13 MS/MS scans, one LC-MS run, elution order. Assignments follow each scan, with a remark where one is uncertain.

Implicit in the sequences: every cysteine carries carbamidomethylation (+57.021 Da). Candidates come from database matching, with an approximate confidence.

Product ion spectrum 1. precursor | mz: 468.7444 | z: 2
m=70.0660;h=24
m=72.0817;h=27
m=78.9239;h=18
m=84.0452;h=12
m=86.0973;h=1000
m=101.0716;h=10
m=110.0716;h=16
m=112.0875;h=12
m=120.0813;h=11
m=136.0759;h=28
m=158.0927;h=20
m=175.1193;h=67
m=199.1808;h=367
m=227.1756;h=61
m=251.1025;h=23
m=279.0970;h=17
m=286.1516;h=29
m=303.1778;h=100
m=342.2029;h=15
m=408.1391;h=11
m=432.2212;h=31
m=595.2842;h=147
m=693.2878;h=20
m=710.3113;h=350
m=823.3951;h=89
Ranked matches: {"LLDYEQR": "99%"}
Theoretical neutral mass: 935.4712 Da
Stretches of unproven order: none
Fragment matches: 84.0452 is immonium E-H2O, 86.0973 is immonium L/I, 101.0716 is immonium Q, 112.0875 is immonium R-NH3, 136.0759 is immonium Y, 158.0927 is y1-NH3, 175.1193 is y1, 199.1808 is a2, 227.1756 is b2, 251.1025 is internal-DY-CO, 279.0970 is internal-DY, 286.1516 is y2-NH3, 303.1778 is y2, 342.2029 is b3, 408.1391 is internal-DYE, 432.2212 is y3, 595.2842 is y4, 693.2878 is y5-NH3, 710.3113 is y5, 823.3951 is y6

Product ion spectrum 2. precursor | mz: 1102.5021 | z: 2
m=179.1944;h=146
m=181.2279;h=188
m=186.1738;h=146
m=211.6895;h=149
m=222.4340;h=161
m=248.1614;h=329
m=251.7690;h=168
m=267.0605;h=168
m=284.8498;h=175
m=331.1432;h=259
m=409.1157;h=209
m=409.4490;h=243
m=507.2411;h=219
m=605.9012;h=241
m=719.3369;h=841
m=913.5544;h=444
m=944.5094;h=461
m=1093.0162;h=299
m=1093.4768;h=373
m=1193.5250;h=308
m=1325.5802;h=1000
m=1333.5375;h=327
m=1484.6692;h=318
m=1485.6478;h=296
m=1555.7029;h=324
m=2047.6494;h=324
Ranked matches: {"IGCFGLTEPNHGSNPGGMETK at M+1": "90%"}
Theoretical neutral mass: 2201.9834 Da
Stretches of unproven order: I1-C3, F4-L6, T7-E8, P9-N14, P15-E19, T20-K21
Fragment matches: 248.1614 is y2, 331.1432 is b3, 719.3369 is y7, 1093.4768 is parent-NH3++, 1325.5802 is y13, 1484.6692 is b14, 1555.7029 is y15

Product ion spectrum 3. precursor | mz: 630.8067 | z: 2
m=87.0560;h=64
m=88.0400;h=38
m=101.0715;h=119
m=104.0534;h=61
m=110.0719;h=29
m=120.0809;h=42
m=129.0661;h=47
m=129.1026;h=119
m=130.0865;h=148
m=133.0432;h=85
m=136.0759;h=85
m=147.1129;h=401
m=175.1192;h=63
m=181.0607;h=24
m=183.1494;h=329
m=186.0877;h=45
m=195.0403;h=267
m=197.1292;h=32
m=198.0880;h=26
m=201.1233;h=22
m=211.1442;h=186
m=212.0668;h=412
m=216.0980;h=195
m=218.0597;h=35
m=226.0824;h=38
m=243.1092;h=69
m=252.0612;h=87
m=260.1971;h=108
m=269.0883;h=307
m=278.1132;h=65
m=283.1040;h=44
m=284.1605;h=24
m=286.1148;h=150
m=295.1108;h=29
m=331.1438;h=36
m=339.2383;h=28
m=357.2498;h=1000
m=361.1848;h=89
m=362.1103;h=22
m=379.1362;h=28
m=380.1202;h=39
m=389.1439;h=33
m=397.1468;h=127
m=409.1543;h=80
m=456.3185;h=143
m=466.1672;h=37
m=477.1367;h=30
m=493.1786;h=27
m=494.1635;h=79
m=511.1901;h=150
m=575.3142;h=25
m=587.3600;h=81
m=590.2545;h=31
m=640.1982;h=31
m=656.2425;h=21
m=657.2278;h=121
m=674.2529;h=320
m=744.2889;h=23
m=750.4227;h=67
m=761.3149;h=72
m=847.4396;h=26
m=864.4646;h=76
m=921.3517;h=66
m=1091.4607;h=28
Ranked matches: {"N(-nh3)NGQNYMVPIK": "35%", "NN(-nh3)GQNYMVPIK": "35%"}
Too few site-determining ions to place the modification firmly.
Fragment matches for the first candidate: 87.0560 is immonium N, 101.0715 is immonium Q, 104.0534 is immonium M, 129.1026 is y1-H2O, 130.0865 is y1-NH3, 136.0759 is immonium Y, 147.1129 is y1, 183.1494 is internal-PI-CO, 186.0877 is internal-GQ, 195.0403 is b2-NH3, 197.1292 is internal-VP, 211.1442 is internal-PI, 212.0668 is b2, 243.1092 is internal-QN, 252.0612 is b3-NH3, 260.1971 is y2, 269.0883 is b3, 278.1132 is internal-NY, 295.1108 is internal-YM, 339.2383 is y3-H2O, 357.2498 is y3, 379.1362 is b4-H2O, 380.1202 is b4-NH3, 397.1468 is b4, 409.1543 is internal-NYM, 456.3185 is y4, 493.1786 is b5-H2O, 494.1635 is b5-NH3, 511.1901 is b5, 587.3600 is y5, 656.2425 is b6-H2O, 657.2278 is b6-NH3, 674.2529 is b6, 750.4227 is y6, 847.4396 is y7-NH3, 864.4646 is y7

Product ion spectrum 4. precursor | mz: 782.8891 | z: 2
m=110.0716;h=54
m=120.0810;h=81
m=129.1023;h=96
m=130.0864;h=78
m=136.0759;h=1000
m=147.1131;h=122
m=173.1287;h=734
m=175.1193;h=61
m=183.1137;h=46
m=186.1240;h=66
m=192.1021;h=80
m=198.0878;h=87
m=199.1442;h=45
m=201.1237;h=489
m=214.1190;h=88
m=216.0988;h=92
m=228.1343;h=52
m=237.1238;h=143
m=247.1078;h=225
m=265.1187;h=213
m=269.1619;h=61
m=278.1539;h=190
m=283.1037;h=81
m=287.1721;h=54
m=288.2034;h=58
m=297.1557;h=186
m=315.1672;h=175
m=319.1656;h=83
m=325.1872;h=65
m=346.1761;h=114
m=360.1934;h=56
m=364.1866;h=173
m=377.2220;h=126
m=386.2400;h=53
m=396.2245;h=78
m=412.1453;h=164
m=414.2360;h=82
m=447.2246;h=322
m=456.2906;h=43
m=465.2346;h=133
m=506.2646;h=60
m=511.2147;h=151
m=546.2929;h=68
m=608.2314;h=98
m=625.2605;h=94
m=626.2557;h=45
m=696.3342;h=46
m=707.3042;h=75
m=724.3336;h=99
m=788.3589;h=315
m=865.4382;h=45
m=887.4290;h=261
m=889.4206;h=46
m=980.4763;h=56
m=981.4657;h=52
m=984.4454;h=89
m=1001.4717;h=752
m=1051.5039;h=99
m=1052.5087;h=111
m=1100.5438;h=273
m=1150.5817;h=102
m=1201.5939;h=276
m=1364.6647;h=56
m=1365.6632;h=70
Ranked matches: {"SLYTVNVNGQ(-nh3)EVMK": "45%", "SLYTVNVN(-nh3)GQEVMK": "25%"}
Too few site-determining ions to place the modification firmly.
Fragment matches for the first candidate: 129.1023 is y1-H2O, 130.0864 is y1-NH3, 136.0759 is immonium Y, 147.1131 is y1, 173.1287 is a2, 183.1137 is b2-H2O, 186.1240 is internal-VN-CO, 201.1237 is b2, 214.1190 is internal-VN, 237.1238 is internal-YT-CO, 247.1078 is internal-YT-H2O, 265.1187 is internal-YT, 278.1539 is y2, 283.1037 is internal-NGQ(-nh3), 297.1557 is internal-TVN-H2O, 315.1672 is internal-TVN, 346.1761 is b3-H2O, 360.1934 is y3-NH3, 364.1866 is b3, 377.2220 is y3, 412.1453 is internal-NGQ(-nh3)E, 414.2360 is internal-TVNV, 447.2246 is b4-H2O, 465.2346 is b4, 506.2646 is y4, 546.2929 is b5-H2O, 788.3589 is y7, 887.4290 is y8, 984.4454 is y9-NH3, 1001.4717 is y9, 1100.5438 is y10, 1201.5939 is y11, 1364.6647 is y12, 1365.6632 is y12 isotope

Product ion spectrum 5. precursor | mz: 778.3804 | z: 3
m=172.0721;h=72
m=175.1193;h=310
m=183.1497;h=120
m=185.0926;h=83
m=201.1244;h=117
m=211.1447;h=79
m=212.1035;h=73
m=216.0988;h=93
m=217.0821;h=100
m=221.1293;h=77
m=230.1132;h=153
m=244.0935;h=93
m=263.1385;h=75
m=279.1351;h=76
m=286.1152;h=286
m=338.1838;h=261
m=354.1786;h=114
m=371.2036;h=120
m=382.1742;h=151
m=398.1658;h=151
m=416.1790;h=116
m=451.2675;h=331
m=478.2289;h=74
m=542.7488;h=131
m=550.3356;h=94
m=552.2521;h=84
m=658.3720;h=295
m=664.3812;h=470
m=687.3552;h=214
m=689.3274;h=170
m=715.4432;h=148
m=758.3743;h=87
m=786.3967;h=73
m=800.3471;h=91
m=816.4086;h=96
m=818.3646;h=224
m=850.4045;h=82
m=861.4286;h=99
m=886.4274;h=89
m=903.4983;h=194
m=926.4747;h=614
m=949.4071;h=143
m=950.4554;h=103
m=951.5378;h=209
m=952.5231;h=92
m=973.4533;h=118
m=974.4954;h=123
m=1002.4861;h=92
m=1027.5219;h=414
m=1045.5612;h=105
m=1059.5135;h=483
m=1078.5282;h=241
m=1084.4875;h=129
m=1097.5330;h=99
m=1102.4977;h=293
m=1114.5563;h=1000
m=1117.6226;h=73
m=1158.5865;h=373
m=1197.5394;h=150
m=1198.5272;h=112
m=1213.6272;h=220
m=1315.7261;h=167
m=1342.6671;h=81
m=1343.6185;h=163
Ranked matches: {"TGATCKVGQSEVSTFDNVIYR at M+1": "80%", "TGATCKVGQ(deam)SEVSTFDNVIYR": "20%"}
A deamidated peptide is hard to tell from a heavier isotope of the unmodified one.
Fragment matches for the first candidate: 175.1193 is y1, 212.1035 is b3-H2O, 216.0988 is internal-QS, 217.0821 is internal-SE, 230.1132 is b3, 338.1838 is y2, 451.2675 is y3, 550.3356 is y4, 664.3812 is y5, 926.4747 is y7, 1027.5219 is y8, 1078.5282 is y19-H2O++, 1097.5330 is y9-NH3, 1114.5563 is y9, 1213.6272 is y10, 1342.6671 is y11

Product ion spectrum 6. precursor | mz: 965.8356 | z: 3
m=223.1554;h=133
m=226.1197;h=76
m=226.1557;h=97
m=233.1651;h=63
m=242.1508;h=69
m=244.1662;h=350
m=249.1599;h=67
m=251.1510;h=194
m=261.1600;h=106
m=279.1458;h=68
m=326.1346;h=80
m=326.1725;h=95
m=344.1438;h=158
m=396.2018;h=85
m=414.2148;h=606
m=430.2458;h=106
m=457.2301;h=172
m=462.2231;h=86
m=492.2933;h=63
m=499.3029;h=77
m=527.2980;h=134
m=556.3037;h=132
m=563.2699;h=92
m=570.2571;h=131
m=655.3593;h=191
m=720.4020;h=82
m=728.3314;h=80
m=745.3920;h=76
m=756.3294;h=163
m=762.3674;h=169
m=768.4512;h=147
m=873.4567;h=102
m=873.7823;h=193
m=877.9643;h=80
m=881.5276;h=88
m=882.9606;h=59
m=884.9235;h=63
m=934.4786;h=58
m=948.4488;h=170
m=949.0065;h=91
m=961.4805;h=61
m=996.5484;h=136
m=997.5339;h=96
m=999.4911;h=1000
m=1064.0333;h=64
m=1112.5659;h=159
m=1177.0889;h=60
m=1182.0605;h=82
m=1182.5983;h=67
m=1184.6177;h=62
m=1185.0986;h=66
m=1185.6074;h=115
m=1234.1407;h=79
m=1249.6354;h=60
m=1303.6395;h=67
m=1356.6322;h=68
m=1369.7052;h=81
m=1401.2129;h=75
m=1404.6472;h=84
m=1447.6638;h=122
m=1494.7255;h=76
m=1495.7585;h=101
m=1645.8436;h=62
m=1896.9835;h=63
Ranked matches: {"YIHLQLIDIQYSASHIPQSEQWPK at M+1": "85%"}
Theoretical neutral mass: 2893.4763 Da
Stretches of unproven order: Y1-I2, I9-Y11, S12-S14, P17-Q21, P23-K24
Fragment matches: 223.1554 is internal-IH-CO, 226.1197 is internal-PQ, 226.1557 is y2-H2O, 242.1508 is internal-LQ, 244.1662 is y2, 249.1599 is a2, 251.1510 is internal-IH, 396.2018 is b3-H2O, 414.2148 is b3, 430.2458 is y3, 492.2933 is internal-IHLQ, 499.3029 is a4, 527.2980 is b4, 570.2571 is internal-PQSEQ, 655.3593 is b5, 756.3294 is internal-PQSEQW, 768.4512 is b6, 873.4567 is y22+++, 881.5276 is b7, 882.9606 is b15-H2O++, 884.9235 is y15-NH3++, 996.5484 is b8, 999.4911 is y8, 1064.0333 is y18++, 1112.5659 is y9, 1249.6354 is y10, 1494.7255 is y13, 1645.8436 is b14

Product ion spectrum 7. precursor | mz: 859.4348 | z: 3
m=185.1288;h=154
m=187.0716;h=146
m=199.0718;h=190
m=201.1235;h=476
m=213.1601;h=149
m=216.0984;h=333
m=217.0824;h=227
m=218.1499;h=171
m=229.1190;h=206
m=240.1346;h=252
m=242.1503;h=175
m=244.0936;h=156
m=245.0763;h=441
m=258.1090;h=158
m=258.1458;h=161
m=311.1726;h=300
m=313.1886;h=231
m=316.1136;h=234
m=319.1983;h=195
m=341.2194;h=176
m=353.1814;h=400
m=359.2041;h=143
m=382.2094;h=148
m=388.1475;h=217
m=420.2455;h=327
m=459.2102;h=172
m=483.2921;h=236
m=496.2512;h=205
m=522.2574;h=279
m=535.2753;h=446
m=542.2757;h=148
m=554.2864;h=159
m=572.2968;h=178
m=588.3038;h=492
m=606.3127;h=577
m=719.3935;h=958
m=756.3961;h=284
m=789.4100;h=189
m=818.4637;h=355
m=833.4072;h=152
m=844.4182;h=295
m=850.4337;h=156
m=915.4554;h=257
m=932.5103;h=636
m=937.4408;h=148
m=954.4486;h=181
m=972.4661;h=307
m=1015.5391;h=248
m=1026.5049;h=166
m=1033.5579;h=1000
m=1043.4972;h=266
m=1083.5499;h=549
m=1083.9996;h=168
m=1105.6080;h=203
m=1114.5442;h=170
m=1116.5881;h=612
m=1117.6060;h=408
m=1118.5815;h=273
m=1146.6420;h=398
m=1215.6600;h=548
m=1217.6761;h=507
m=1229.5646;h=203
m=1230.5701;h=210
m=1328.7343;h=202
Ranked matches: {"QALGLSGESEAADEALTNVLADTTAK at M+1": "99%"}
Theoretical neutral mass: 2574.2661 Da
Stretches of unproven order: Q1-L3, G4-L5, S6-E8, S9-E10, A25-K26
Fragment matches: 185.1288 is internal-AL, 187.0716 is internal-GE, 199.0718 is internal-ES-H2O, 201.1235 is y2-NH3, 213.1601 is internal-VL, 216.0984 is internal-TN, 217.0824 is internal-ES, 218.1499 is y2, 240.1346 is internal-GLS-H2O, 242.1503 is internal-ALG, 245.0763 is internal-DE, 258.1090 is internal-AAD, 258.1458 is internal-GLS, 313.1886 is b3, 316.1136 is internal-ADE, 319.1983 is y3, 353.1814 is b4-NH3, 420.2455 is y4, 483.2921 is b5, 535.2753 is y5, 588.3038 is y6-H2O, 606.3127 is y6, 719.3935 is y7, 756.3961 is b8, 818.4637 is y8, 932.5103 is y9, 954.4486 is b10-H2O, 972.4661 is b10, 1015.5391 is y10-H2O, 1033.5579 is y10, 1043.4972 is b11, 1114.5442 is b12, 1146.6420 is y11, 1217.6761 is y12, 1229.5646 is b13, 1230.5701 is b13 isotope

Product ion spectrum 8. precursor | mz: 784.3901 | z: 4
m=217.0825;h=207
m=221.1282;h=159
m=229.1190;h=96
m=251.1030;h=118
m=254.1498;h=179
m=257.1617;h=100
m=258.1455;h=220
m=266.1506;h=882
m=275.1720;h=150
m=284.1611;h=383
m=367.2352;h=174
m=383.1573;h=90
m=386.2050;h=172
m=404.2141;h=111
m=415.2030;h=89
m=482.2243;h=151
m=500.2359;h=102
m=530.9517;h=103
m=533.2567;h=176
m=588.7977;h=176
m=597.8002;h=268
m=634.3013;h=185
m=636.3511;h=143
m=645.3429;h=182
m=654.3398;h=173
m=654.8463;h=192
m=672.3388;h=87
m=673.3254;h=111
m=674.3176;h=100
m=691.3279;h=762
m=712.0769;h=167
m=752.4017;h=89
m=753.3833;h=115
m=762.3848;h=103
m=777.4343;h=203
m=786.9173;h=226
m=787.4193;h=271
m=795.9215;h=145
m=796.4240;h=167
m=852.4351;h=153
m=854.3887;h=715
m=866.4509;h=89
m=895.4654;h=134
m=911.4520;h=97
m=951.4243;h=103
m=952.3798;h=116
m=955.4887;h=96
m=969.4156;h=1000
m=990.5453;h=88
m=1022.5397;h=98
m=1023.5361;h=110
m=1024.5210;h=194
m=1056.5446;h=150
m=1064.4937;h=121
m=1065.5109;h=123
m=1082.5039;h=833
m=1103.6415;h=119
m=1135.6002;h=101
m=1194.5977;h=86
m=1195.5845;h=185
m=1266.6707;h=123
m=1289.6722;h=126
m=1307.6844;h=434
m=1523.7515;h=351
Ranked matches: {"TDPSVSAMVGIHNTLPVSMIIDYGTEEQK at M+2": "90%"}
Theoretical neutral mass: 3131.5155 Da
Stretches of unproven order: T1-D2, P3-S4, S6-H12, N13-L15, P16-I20, Q28-K29
Fragment matches: 217.0825 is b2, 229.1190 is internal-ID, 257.1617 is y2-H2O, 258.1455 is y2-NH3, 266.1506 is internal-PSV-H2O, 275.1720 is y2, 284.1611 is internal-PSV, 383.1573 is b4-H2O, 386.2050 is y3-H2O, 404.2141 is y3, 415.2030 is internal-PVSM, 482.2243 is b5-H2O, 500.2359 is b5, 533.2567 is y4, 634.3013 is y5, 691.3279 is y6, 753.3833 is b15-H2O++, 762.3848 is b15++, 854.3887 is y7, 911.4520 is y25+++, 969.4156 is y8, 1064.4937 is y9-H2O, 1082.5039 is y9, 1195.5845 is b12, 1523.7515 is b15

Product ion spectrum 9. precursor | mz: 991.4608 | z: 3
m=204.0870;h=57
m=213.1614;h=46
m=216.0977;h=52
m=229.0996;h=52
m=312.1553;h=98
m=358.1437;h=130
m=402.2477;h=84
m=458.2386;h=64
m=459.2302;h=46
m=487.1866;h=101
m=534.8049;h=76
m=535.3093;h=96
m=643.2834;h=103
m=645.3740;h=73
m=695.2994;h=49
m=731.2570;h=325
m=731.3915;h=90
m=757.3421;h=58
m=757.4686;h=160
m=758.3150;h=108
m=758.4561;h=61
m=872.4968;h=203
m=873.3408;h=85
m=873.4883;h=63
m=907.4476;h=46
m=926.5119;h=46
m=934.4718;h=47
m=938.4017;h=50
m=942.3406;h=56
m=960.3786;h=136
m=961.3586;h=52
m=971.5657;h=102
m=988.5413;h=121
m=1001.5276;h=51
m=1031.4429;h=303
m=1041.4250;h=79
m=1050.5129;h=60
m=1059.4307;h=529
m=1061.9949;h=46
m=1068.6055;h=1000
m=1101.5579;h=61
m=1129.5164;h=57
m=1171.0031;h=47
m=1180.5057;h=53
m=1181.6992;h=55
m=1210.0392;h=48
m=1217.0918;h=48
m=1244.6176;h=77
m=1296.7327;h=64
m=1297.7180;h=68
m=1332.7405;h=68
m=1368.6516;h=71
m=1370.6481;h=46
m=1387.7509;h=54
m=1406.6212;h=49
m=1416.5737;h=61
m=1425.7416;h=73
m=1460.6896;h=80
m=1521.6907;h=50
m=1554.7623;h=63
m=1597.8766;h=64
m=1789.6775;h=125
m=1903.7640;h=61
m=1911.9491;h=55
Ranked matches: {"GRGDAADDDSVPMEEEDIPVDILENIR at M+2": "99%"}
Theoretical neutral mass: 2969.3560 Da
Stretches of unproven order: G1-D7, P12-E14, I22-E24, N25-R27
Fragment matches: 312.1553 is internal-PVD, 358.1437 is internal-PME, 402.2477 is y3, 487.1866 is internal-PMEE, 534.8049 is y9++, 535.3093 is y9++ isotope, 643.2834 is b7, 731.2570 is internal-PMEEED, 757.4686 is y6, 758.3150 is b8, 872.4968 is y7, 873.3408 is b9, 942.3406 is b10-H2O, 960.3786 is b10, 971.5657 is y8, 1031.4429 is a11, 1041.4250 is b11-H2O, 1059.4307 is b11, 1068.6055 is y9, 1181.6992 is y10, 1296.7327 is y11, 1416.5737 is b14, 1425.7416 is y12, 1789.6775 is b17, 1911.9491 is y16

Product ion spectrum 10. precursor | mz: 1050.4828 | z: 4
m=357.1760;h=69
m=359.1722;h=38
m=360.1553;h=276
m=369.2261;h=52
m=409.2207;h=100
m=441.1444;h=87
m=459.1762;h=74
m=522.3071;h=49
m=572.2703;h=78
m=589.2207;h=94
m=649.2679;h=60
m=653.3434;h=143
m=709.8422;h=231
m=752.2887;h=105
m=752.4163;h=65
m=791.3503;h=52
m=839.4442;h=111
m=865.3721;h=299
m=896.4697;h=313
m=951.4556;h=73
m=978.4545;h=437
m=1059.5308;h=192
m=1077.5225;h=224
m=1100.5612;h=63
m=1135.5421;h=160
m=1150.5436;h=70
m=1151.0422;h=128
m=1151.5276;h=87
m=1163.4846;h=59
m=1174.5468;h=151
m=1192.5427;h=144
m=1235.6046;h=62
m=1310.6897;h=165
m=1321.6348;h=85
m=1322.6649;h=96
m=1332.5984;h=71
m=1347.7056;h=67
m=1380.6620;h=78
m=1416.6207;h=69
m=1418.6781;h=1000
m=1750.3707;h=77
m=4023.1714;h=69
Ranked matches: {"SDRDDYLIVDSTNSN(deam)DGIENTENLVPFDYGSVMLYAR": "30%", "SDRDDYLIVDSTNSNDGIEN(deam)TENLVPFDYGSVMLYAR": "30%", "SDRDDYLIVDSTNSNDGIENTEN(deam)LVPFDYGSVMLYAR": "15%", "SDRDDYLIVDSTN(deam)SNDGIENTENLVPFDYGSVMLYAR": "5%"}
Fragment matches for the first candidate: 357.1760 is internal-IEN, 359.1722 is b3, 360.1553 is internal-PFD, 409.2207 is y3, 522.3071 is y4, 589.2207 is b5, 653.3434 is y5, 709.8422 is y12++, 752.2887 is b6, 752.4163 is y6, 791.3503 is b14++, 839.4442 is y7, 865.3721 is b7, 896.4697 is y8, 978.4545 is b8, 1059.5308 is y9, 1077.5225 is b9, 1163.4846 is b21++, 1174.5468 is y10, 1192.5427 is b10, 1321.6348 is y11, 1332.5984 is b24-H2O++, 1418.6781 is y12

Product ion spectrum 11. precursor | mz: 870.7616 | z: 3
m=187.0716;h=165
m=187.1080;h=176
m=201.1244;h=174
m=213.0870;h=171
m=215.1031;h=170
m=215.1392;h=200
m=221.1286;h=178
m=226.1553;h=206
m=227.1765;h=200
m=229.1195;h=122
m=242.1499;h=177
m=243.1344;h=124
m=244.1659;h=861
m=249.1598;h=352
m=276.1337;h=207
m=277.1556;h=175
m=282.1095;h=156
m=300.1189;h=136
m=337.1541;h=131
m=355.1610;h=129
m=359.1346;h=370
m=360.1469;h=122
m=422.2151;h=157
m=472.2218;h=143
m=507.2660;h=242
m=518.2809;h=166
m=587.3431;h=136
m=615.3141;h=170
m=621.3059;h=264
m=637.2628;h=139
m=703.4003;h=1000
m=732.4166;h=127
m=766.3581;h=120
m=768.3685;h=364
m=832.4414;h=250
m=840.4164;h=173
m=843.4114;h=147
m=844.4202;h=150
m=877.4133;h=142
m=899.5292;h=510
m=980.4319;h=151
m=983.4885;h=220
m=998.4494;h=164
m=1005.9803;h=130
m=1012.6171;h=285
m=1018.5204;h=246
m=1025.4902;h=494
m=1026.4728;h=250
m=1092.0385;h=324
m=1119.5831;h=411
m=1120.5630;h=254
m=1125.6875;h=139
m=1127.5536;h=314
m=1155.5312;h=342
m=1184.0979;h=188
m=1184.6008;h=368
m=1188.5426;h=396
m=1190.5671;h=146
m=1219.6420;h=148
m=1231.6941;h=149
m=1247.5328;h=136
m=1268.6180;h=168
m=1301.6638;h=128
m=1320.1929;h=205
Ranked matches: {"YLLDGTVFIGDNIYGEAFNCLSK at M+1": "90%"}
Theoretical neutral mass: 2608.2519 Da
Stretches of unproven order: Y1-L2, L3-I13, G15-A17, C20-K23
Fragment matches: 249.1598 is a2, 277.1556 is b2, 507.2660 is y4, 621.3059 is y5, 768.3685 is y6, 1025.4902 is y9, 1188.5426 is y10

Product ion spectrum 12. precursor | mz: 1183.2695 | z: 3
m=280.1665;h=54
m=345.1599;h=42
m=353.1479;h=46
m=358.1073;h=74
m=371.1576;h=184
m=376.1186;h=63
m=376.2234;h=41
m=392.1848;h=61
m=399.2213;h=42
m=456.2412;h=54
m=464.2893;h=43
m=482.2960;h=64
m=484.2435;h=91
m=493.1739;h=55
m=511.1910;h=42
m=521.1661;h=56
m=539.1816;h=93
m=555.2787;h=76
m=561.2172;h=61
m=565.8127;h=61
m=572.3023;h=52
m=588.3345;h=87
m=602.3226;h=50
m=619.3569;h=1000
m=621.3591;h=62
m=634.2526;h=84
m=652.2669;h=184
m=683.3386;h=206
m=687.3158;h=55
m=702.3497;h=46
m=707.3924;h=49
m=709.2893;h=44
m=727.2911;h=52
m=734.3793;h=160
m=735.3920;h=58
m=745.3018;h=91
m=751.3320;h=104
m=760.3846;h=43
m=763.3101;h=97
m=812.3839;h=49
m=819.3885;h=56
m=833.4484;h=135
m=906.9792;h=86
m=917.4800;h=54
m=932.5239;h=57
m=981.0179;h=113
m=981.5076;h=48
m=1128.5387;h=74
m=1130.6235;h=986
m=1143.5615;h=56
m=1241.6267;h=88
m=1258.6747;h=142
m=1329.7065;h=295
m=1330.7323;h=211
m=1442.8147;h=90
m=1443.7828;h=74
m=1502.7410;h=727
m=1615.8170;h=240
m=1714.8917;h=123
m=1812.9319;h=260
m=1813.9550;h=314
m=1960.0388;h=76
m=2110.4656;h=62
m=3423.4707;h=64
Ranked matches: {"TNSEETTPIAVTWGVFPGSEIAQPTVVDPLSFR at M+2": "90%"}
Theoretical neutral mass: 3544.7726 Da
Stretches of unproven order: T1-E5, P8-V11, T12-V15, P17-E20, P24-T25, P29-R33
Fragment matches: 371.1576 is internal-PGSE, 482.2960 is internal-PIAVT, 484.2435 is internal-PGSEI, 555.2787 is internal-PGSEIA, 561.2172 is b5, 565.8127 is y10++, 602.3226 is y5-NH3, 619.3569 is y5, 734.3793 is y6, 745.3018 is b7-H2O, 763.3101 is b7, 833.4484 is y7, 906.9792 is y17++, 932.5239 is y8, 1130.6235 is y10, 1143.5615 is b11, 1258.6747 is y11, 1329.7065 is y12, 1442.8147 is y13, 1812.9319 is y17, 1960.0388 is y18

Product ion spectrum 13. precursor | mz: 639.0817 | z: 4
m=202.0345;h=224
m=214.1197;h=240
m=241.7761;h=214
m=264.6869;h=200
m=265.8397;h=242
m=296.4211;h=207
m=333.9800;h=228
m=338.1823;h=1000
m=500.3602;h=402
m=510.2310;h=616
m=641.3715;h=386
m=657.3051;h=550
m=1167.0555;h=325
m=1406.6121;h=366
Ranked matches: {"VNISNLAPTVISSDLEELFGDYR at M+1": "60%"}
Fragment matches: 214.1197 is b2, 338.1823 is y2, 510.2310 is y4, 641.3715 is b6, 657.3051 is y5

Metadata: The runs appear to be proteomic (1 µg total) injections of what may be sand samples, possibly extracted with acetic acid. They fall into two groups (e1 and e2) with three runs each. The digestion used trypsin. Fragmentation by HCD.